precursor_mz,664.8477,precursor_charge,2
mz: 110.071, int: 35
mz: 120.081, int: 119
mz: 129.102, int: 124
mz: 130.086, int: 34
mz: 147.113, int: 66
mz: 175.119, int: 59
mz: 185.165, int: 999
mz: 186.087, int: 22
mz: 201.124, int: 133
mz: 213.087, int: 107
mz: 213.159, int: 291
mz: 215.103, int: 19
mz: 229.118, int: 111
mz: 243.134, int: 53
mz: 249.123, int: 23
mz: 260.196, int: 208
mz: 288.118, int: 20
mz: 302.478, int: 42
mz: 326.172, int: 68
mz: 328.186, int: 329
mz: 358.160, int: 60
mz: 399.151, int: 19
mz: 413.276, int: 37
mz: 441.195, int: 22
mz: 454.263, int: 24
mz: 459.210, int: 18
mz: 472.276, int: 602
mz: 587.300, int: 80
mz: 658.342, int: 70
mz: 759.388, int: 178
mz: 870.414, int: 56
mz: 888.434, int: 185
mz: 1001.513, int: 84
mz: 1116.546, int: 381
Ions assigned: 147.113 = y1 +K, 260.196 = y2 +L, 472.276 = y4 +PD, 587.300 = y5 +D, 658.342 = y6 +A, 759.388 = y7 +T, 888.434 = y8 +E, 1001.513 = y9 +L, 1116.546 = y10 +D, 213.159 = b2 +LV, 328.186 = b3 +D, 129.102 = y1-H2O, 130.086 = y1-NH3, 454.263 = y4-H2O, 870.414 = y8-H2O, 185.165 = a2, 201.124 = int DL-CO, 213.087 = int DP, 215.103 = int VD, 229.118 = int DL, 243.134 = int LE, 288.118 = int TAD, 326.172 = int PDL, 358.160 = int DLE, 399.151 = int ADPD, 441.195 = int DPDL, 459.210 = int DLET
Top hit: LVDLETADPDLK [90%]
Precursor mass error: -4.7 ppm; Intensity explained: 93%; Bond coverage: 9 of 11; Neutral mass: 1327.681 Da; Stretches of unproven order: L1-V2, P9-D10

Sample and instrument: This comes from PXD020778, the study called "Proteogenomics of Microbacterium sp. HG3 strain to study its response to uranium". Species sampled: Microbacterium sp. The digestion used trypsin. Which instrument? Q Exactive HF.